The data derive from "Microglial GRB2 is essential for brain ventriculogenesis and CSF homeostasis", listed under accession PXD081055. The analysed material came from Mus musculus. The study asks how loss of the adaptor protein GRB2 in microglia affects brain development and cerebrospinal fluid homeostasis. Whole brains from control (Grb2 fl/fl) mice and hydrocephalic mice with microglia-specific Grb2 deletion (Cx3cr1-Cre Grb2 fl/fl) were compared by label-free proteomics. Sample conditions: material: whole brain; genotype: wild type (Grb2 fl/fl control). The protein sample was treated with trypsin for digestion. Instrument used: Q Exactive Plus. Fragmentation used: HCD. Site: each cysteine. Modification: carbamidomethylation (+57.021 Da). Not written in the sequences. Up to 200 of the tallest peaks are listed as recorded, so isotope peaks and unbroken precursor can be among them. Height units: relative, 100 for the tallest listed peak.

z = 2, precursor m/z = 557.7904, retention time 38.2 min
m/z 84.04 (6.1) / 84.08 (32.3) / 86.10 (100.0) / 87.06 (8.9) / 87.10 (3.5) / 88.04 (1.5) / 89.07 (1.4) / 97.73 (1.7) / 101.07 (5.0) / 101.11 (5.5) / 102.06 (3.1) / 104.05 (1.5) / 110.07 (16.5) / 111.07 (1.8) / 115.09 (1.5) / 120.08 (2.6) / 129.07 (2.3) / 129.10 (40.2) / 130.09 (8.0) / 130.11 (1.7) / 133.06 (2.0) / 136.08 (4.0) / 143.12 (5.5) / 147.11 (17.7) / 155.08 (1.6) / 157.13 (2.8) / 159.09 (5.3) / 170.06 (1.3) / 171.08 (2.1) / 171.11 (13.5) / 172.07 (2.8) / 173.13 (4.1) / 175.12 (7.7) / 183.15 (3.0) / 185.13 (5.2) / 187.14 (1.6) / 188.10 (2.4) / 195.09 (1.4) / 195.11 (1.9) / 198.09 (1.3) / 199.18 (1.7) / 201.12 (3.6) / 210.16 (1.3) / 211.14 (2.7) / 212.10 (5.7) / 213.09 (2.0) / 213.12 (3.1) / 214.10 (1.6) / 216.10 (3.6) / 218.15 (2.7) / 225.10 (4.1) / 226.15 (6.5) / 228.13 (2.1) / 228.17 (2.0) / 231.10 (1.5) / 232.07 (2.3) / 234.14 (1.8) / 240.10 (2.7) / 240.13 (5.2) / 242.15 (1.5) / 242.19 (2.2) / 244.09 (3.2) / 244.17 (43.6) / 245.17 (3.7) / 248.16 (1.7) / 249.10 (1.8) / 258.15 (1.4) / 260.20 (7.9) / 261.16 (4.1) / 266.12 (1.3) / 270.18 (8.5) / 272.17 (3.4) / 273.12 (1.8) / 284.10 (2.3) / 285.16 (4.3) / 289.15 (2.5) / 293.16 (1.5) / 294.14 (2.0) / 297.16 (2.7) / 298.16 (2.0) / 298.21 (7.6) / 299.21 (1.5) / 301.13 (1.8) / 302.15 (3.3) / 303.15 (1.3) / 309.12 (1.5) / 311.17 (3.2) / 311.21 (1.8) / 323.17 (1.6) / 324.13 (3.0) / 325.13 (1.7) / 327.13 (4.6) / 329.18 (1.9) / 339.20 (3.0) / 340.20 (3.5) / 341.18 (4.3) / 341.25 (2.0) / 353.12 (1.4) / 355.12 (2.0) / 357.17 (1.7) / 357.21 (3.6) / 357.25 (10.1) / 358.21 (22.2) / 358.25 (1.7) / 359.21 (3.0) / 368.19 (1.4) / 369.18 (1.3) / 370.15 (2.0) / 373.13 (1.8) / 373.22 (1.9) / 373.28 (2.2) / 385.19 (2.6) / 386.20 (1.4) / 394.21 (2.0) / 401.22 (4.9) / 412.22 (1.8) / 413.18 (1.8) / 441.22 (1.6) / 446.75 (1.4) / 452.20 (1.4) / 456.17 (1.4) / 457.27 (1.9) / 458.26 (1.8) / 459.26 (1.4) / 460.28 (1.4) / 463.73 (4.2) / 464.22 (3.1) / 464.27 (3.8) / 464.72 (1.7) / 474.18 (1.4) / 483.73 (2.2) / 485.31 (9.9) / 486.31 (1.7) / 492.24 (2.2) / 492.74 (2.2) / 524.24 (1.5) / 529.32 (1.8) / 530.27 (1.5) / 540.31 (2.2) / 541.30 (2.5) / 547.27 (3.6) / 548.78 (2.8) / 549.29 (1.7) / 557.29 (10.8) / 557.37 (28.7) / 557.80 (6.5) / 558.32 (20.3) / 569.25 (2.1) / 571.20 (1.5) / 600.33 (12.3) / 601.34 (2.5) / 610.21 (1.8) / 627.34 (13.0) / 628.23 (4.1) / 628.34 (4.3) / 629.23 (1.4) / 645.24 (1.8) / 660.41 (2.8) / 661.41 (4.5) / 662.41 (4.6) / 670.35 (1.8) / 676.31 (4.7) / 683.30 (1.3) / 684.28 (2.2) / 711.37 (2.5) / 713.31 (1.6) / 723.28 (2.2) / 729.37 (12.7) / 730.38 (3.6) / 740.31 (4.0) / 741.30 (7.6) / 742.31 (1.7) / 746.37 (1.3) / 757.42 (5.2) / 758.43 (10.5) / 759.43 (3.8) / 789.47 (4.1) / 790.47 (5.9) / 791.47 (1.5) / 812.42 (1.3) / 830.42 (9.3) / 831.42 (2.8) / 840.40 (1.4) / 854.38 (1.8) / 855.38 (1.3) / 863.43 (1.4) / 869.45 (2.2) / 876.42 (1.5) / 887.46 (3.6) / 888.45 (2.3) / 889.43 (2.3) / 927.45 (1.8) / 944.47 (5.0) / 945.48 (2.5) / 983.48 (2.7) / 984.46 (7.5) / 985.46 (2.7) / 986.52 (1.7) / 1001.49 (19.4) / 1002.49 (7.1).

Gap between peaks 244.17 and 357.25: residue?
Between the peaks lies a gap of 113.08, matching leucine or isoleucine (L/I), for which the residue mass is 113.08.

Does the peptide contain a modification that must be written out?
No modification to report.

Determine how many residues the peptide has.
11 residues in total.

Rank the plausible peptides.
IGNTEDGALPK
ID confidence: 99%

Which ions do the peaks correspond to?
147.11 = y1 | 244.17 = y2 | 357.25 = y3 | 485.31 = y5 | 600.33 = y6 | 729.37 = y7 | 830.42 = y8 | 944.47 = y9 | 1001.49 = y10 | 171.11 = b2 | 285.16 = b3 | 386.20 = b4 | 129.10 = y1-H2O | 130.09 = y1-NH3 | 226.15 = y2-H2O | 711.37 = y7-H2O | 812.42 = y8-H2O | 983.48 = y10-H2O | 984.46 = y10-NH3 | 492.24 = y10-H2O++ | 492.74 = y10-NH3++ | 368.19 = b4-H2O | 369.18 = b4-NH3 | 741.30 = b8-NH3 | 143.12 = a2 | 358.21 = a4 | 548.78 = p-H2O++ | 101.07 = internal GA-CO | 129.07 = internal GA | 157.13 = internal AL-CO | 172.07 = internal GN | 183.15 = internal LP-CO | 185.13 = internal AL | 188.10 = internal NT-CO | 198.09 = internal NT-H2O | 211.14 = internal LP | 213.09 = internal TE-H2O | 216.10 = internal NT | 231.10 = internal TE | 242.15 = internal GAL | 244.09 = internal DGA | 273.12 = internal GNT | 339.20 = internal GALP | 357.17 = internal DGAL | 373.13 = internal EDGA | 84.04 = E-H2O immonium | 84.08 = K-NH3 immonium | 86.10 = L/I immonium | 87.06 = N immonium | 88.04 = D immonium | 101.11 = K immonium | 102.06 = E immonium | 87.10 = L/I immonium isotope | 130.11 = y1-H2O isotope | 245.17 = y2 isotope | 358.25 = y3 isotope | 359.21 = a4 isotope | 486.31 = y5 isotope | 601.34 = y6 isotope | 730.38 = y7 isotope | 742.31 = b8-NH3 isotope | 985.46 = y10-NH3 isotope | 1002.49 = y10 isotope

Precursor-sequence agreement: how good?
The calculated m/z comes out at 557.7906, for an error of -0.3 ppm.

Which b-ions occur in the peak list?
b2, b3 and b4.